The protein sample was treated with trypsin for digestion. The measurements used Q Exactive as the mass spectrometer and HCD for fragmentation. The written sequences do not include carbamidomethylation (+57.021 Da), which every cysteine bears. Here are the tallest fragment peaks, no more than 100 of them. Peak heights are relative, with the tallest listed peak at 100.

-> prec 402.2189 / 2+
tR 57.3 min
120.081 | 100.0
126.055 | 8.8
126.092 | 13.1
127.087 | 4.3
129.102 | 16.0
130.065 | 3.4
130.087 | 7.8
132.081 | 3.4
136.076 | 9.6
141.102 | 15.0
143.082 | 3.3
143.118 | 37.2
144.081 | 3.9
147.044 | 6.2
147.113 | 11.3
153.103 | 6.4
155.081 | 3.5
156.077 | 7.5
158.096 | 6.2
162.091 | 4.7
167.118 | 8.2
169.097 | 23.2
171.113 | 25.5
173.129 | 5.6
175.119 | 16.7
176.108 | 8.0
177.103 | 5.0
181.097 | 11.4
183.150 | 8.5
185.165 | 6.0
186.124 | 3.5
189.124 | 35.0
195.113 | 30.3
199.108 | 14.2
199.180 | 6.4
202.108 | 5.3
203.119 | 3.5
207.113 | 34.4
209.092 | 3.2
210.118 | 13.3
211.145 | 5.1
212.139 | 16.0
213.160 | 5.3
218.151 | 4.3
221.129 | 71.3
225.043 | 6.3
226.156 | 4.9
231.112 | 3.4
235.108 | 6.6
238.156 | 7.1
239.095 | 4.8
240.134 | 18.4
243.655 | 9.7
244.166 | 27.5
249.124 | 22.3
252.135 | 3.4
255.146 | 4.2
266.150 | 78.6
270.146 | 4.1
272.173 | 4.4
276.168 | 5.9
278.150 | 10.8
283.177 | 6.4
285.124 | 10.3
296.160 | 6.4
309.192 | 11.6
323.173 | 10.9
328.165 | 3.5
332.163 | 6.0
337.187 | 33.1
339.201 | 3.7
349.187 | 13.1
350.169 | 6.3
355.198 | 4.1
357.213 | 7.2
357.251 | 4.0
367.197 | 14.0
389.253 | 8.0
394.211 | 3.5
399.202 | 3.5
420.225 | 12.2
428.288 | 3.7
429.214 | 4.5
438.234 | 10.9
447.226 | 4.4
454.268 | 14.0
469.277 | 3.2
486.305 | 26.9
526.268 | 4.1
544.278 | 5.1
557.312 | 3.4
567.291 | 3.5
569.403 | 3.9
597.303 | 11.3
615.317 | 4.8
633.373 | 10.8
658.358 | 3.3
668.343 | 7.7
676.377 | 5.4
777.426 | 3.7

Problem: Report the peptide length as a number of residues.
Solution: The peptide is 8 residues long.

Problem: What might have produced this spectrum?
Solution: TFTPPAAV
ID confidence: 95%

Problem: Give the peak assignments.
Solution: 189.12 -> y(2); 357.21 -> y(4); 454.27 -> y(5); 249.12 -> b(2); 350.17 -> b(3); 447.23 -> b(4); 544.28 -> b(5); 615.32 -> b(6); 171.11 -> y(2)-H2O; 339.20 -> y(4)-H2O; 231.11 -> b(2)-H2O; 332.16 -> b(3)-H2O; 429.21 -> b(4)-H2O; 526.27 -> b(5)-H2O; 597.30 -> b(6)-H2O; 668.34 -> b(7)-H2O; 221.13 -> a(2); 240.13 -> internal PAA; 266.15 -> internal PPA; 278.15 -> internal TPP-H2O; 296.16 -> internal TPP; 337.19 -> internal PPAA; 367.20 -> internal TPPA; 120.08 -> immonium F